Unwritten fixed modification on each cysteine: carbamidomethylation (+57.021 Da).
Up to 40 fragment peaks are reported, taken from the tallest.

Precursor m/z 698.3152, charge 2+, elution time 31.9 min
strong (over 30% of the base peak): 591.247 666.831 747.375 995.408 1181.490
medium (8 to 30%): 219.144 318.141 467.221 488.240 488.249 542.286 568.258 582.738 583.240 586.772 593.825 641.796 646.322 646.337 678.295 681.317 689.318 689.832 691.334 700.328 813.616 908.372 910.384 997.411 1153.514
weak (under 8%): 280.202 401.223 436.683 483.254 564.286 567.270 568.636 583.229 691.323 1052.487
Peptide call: TIWSGDCGTDVGK
Match confidence: 0.90
Chemical formula: C58H90N16O22S | Precursor mass error: +1.6 ppm | Intensity explained: 42% | Cleavages seen: 3 of 12 | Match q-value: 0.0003 | Protein match: Elongation factor 2 (NEF87_004973, A0ABY6HYS0) | Neutral mass: 1394.616 Da | Order not shown by the fragments: T1-I2, G5-K13
Interpreted peaks: 401.223 b3, 488.249 b4, 582.738 y11-NH3^2, 583.240 y11-NH3^2+i, 591.247 y11^2, 908.372 y9, 995.408 y10, 1181.490 y11

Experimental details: The biological material was derived from Candidatus Lokiarchaeum ossiferum. Recorded for this sample: material: formaldehyde-crosslinked cell lysate; treatment: anti-Lokiactin antibody pull-down; extract: immunoprecipitation, on-bead digest. Enzymatic digestion was performed using trypsin. Note that the instrument was timsTOF HT.